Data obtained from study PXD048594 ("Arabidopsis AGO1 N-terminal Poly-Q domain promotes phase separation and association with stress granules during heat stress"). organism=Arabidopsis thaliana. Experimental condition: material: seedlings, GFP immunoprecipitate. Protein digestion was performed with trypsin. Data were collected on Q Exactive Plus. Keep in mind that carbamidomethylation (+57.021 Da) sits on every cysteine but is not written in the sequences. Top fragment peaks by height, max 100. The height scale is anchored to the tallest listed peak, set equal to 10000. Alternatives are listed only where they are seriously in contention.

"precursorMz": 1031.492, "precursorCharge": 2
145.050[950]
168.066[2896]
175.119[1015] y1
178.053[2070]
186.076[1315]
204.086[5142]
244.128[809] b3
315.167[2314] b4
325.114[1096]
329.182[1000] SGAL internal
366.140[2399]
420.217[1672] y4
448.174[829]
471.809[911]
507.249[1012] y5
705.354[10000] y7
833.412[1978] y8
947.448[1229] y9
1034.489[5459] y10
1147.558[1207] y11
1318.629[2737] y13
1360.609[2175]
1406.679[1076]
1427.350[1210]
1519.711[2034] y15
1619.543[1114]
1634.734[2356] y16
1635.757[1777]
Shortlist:
1. VSGALDNSGNISNQPTSSSAR 99%
Chemical formula: C81H136N28O35
Monoisotopic mass: 2060.9723 Da
Share of listed intensity explained: 58%
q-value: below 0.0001